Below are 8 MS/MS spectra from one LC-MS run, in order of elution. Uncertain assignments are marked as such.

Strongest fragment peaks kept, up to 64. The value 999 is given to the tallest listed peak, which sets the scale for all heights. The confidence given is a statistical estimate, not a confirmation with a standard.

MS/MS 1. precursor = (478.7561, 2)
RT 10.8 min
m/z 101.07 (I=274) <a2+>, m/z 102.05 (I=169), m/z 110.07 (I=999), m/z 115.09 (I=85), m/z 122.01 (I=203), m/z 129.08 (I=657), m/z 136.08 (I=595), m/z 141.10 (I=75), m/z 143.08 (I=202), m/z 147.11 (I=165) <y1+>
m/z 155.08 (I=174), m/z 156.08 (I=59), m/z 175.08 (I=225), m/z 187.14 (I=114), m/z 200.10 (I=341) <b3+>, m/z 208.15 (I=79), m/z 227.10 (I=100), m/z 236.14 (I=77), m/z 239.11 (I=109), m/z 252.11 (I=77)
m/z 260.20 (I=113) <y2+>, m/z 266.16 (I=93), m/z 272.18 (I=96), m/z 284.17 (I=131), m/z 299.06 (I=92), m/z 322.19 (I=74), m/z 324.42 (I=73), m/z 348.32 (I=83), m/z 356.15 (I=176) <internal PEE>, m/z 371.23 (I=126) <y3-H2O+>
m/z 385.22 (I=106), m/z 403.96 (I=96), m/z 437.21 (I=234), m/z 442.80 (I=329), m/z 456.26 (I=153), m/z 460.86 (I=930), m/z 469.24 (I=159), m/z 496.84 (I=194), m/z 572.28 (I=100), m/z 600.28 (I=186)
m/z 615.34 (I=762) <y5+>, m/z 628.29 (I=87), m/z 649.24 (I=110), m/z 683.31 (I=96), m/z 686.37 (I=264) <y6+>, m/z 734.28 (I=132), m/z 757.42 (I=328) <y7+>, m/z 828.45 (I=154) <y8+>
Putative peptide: GAAAAPEEIK
Estimated confidence: 99%
Modifications: none
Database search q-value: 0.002

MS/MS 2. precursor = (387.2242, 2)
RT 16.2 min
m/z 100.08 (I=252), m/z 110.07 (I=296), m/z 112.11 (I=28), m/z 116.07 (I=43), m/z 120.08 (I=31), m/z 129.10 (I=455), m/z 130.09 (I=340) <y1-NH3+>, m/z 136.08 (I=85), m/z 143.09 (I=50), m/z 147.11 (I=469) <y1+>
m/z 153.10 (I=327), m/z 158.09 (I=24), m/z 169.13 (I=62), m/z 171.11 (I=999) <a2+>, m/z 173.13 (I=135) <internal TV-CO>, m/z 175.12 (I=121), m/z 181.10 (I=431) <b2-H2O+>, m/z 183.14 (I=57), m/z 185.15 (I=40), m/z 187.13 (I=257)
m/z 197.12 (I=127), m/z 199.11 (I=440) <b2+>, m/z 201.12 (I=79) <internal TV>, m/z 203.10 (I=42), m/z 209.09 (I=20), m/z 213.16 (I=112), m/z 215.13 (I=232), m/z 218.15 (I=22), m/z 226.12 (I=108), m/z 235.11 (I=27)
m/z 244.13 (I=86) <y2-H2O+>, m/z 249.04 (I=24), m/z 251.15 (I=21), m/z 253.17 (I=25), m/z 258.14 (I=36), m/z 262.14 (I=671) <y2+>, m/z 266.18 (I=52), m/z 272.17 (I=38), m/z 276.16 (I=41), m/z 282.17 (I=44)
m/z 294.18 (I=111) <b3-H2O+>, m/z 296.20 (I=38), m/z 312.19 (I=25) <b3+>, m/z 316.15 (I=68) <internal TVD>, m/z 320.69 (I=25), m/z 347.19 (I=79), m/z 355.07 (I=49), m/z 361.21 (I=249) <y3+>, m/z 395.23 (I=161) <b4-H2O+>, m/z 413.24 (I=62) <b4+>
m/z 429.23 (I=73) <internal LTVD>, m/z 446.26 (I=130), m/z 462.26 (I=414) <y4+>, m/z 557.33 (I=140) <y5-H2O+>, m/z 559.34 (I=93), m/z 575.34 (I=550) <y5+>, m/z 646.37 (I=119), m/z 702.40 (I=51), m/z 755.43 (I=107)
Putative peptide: [Delta:H(2)C(2)]-ATLTVDK
Estimated confidence: 75%

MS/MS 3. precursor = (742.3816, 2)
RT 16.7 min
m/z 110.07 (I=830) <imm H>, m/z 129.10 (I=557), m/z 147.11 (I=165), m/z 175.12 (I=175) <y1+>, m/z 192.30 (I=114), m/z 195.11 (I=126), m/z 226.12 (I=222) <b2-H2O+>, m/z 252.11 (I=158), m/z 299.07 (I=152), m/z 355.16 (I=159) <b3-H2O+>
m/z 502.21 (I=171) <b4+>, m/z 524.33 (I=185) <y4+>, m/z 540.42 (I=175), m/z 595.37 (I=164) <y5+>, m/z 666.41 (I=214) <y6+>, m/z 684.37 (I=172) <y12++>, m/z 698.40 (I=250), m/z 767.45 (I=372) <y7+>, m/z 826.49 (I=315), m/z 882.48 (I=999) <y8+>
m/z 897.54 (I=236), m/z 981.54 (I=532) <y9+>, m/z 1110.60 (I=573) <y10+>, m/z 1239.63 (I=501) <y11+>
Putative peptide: DKEEVDTAAHVIR at M+1
Estimated confidence: 99%
Modifications: none
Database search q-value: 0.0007

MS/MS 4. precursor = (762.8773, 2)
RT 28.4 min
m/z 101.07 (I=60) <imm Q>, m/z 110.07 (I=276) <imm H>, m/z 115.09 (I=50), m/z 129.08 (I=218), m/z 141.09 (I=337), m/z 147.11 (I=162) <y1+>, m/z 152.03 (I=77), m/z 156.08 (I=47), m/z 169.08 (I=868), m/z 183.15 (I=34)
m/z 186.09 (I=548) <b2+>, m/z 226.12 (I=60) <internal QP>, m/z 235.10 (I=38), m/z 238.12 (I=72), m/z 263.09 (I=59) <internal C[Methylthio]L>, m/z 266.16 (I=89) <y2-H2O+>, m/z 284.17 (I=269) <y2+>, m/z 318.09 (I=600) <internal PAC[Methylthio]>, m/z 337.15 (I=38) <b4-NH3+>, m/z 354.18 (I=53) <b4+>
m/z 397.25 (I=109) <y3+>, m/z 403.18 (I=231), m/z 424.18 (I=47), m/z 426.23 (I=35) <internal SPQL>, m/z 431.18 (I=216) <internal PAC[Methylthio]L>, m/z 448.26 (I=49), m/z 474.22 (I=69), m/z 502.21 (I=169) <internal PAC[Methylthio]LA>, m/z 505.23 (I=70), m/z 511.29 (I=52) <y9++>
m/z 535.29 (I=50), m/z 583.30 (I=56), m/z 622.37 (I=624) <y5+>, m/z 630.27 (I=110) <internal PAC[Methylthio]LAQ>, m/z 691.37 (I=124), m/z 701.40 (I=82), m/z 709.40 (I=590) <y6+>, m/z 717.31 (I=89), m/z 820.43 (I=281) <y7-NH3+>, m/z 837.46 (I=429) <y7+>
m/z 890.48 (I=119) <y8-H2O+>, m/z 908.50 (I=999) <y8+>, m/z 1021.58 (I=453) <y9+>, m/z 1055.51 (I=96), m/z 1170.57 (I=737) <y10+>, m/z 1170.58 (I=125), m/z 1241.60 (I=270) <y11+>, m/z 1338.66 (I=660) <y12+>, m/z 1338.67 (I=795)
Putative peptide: GQPAC[Methylthio]LAQSPQLHK at M+1
Estimated confidence: 99%
Modifications: methylthio (MMTS) blocking on C5
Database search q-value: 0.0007

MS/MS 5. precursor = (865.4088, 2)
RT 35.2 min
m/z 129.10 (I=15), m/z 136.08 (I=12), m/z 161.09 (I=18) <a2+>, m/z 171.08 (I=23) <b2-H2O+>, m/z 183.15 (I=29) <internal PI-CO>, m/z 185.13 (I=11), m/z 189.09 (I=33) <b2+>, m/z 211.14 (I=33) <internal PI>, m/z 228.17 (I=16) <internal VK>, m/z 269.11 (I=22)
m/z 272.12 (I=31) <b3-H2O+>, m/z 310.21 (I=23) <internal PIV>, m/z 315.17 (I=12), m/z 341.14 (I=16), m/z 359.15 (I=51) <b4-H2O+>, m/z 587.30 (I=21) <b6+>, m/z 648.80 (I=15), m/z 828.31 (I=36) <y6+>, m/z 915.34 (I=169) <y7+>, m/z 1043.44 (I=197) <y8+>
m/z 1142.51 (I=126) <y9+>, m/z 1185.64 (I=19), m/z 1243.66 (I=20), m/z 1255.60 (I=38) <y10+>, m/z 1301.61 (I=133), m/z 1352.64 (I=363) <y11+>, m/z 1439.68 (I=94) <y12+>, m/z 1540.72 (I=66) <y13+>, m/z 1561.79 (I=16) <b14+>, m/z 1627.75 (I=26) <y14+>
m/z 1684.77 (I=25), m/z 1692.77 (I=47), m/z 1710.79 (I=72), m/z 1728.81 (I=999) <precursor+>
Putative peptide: TSTSPIVKSFNRNEC[Methylthio] at M+1
Estimated confidence: 99%
Modifications: methylthio (MMTS) blocking on C15
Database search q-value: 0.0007

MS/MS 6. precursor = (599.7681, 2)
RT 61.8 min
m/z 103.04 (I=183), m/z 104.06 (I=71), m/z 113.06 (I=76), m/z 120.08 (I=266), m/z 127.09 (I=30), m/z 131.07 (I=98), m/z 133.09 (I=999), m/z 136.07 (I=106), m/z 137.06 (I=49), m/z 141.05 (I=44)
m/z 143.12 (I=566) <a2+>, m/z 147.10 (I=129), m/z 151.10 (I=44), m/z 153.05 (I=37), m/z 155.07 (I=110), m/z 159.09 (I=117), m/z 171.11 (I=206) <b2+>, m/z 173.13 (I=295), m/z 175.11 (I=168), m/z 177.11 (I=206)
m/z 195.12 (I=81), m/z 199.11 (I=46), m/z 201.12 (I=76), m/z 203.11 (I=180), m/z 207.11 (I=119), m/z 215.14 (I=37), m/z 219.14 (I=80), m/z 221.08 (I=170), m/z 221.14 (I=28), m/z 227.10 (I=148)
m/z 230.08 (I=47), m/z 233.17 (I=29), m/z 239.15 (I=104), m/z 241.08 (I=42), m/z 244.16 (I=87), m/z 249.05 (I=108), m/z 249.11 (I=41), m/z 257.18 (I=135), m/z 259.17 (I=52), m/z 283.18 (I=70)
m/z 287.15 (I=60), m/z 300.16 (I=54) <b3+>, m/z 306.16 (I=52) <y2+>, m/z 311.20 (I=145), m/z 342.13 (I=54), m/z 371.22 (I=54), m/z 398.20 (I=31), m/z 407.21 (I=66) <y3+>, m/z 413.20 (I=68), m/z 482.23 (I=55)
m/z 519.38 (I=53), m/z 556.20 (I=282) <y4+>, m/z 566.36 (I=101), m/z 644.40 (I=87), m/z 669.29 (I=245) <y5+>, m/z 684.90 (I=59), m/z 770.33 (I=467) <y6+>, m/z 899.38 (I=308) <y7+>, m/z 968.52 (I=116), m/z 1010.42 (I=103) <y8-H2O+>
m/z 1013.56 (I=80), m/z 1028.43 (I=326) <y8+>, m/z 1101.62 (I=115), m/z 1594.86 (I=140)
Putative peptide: GLEETLC[Methylthio]TMR
Estimated confidence: 99%
Modifications: methylthio (MMTS) blocking on C7
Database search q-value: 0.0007

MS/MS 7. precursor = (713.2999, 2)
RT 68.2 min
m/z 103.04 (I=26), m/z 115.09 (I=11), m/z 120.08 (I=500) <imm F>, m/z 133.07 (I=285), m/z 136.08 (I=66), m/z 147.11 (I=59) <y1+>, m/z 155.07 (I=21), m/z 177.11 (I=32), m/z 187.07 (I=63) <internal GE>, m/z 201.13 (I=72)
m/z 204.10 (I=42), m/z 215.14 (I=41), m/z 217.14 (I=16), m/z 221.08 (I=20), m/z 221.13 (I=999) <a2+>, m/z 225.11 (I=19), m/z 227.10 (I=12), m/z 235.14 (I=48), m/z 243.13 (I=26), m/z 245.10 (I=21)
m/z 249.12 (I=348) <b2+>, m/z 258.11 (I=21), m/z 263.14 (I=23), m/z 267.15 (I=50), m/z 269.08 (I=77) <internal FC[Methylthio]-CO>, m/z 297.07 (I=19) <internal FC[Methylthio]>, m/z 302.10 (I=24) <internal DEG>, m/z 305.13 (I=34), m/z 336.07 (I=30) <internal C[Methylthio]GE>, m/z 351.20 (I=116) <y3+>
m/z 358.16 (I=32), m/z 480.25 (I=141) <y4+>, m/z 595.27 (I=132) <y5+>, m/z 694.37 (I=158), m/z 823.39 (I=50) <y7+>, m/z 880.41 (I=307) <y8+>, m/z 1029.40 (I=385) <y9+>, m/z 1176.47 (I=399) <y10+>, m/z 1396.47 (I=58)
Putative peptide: TFFC[Methylthio]GEVDEGFK at M+1
Estimated confidence: 99%
Modifications: methylthio (MMTS) blocking on C4
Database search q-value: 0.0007

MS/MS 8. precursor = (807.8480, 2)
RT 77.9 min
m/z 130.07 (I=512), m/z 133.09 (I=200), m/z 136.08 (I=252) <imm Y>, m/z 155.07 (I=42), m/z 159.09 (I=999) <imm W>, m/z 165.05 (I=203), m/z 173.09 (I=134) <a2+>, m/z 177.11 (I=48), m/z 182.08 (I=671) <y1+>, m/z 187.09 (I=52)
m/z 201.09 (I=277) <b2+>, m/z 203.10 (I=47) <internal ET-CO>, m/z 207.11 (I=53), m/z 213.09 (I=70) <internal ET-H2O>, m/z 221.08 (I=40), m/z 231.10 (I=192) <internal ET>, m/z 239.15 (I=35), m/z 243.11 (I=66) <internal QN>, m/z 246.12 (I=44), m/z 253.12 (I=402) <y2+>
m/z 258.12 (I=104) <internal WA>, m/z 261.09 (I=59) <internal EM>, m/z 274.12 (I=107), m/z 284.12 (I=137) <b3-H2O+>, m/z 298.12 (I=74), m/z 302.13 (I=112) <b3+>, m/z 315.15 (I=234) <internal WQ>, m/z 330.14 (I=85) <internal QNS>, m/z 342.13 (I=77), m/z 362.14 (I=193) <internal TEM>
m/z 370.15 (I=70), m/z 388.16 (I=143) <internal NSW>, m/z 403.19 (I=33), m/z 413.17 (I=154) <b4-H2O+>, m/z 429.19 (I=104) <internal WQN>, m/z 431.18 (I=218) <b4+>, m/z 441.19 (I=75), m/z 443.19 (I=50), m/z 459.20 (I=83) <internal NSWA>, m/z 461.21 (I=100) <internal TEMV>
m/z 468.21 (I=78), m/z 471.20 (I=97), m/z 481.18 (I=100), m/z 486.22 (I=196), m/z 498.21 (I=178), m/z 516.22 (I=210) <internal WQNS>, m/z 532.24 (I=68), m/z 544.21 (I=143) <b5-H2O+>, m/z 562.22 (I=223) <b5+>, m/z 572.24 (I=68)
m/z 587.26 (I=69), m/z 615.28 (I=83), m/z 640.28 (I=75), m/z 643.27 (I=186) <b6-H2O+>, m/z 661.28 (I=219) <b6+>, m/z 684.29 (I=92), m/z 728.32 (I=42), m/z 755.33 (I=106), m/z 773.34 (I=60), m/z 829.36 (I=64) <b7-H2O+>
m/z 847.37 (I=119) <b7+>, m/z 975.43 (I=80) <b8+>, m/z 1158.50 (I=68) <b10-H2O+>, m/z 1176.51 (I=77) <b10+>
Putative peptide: AETEMVWQNSWAY
Estimated confidence: 99%
Modifications: none
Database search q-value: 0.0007

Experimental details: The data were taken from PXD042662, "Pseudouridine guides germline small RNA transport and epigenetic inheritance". The sample material stems from Arabidopsis thaliana. Experimental condition: extract: anti-GFP immunoprecipitation. Protease used: trypsin. Measured on Orbitrap Exploris 480.